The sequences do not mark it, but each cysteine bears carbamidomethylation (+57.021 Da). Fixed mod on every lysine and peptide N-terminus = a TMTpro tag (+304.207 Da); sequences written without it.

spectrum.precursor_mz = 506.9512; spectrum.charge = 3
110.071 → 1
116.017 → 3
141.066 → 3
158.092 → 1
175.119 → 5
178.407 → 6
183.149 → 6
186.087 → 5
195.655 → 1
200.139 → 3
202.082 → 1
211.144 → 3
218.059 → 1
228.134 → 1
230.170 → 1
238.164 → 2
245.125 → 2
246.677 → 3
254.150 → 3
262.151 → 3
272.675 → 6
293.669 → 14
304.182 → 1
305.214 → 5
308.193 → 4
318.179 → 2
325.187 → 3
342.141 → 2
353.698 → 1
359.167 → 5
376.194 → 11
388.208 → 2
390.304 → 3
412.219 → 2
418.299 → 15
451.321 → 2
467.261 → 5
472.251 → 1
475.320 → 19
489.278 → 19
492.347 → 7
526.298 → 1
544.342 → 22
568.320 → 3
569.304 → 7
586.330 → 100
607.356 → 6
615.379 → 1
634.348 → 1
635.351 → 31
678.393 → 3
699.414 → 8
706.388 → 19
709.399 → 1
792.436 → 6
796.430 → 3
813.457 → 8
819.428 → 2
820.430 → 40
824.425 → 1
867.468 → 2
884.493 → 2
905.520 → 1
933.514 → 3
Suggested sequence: LGCANLPLNSR
Est. probability: 0.99
Next best: none close
Chemical formula: C58[13C]7H112N18[15N]2O19S
Monoisotopic mass: 1517.8309 Da
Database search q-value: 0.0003
Protein: Protein Wnt-16 (WNT16, Q9UBV4)
Residues: 45-55
Species: Homo sapiens
Annotated peaks: 158.092 (y1-NH3), 175.119 (y1), 183.149 (internal LP-CO), 186.087 (internal AN), 200.139 (internal NL-CO), 202.082 (internal NS), 211.144 (internal LP), 218.059 (internal GC), 228.134 (internal NL), 245.125 (y2-NH3), 262.151 (y2), 293.669 (y5 2+), 305.214 (tag ion), 325.187 (internal NLP), 359.167 (y3-NH3), 376.194 (y3), 390.304 (a1), 412.219 (internal PLNS), 418.299 (b1), 472.251 (y4-NH3), 475.320 (b2), 489.278 (y4), 568.320 (y5-H2O), 569.304 (y5-NH3), 586.330 (y5), 607.356 (a3), 635.351 (b3), 678.393 (a4), 699.414 (y6), 706.388 (b4), 792.436 (a5), 796.430 (y7-NH3), 813.457 (y7), 820.430 (b5), 867.468 (y8-NH3), 884.493 (y8), 905.520 (a6), 933.514 (b6)

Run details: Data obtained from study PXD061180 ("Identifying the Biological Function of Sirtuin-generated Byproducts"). Source organism: Homo sapiens. The sample: strain: HCT116; material: cell lysate; extract: soluble fraction after 48-58 °C heat gradient; multiplexed treatments: water control, O-acetyl-ADP-ribose, ADP-ribose, nicotinamide, NAD, AMP (1 mM each). Digested with trypsin. These are HCD spectra acquired on Orbitrap Fusion Lumos.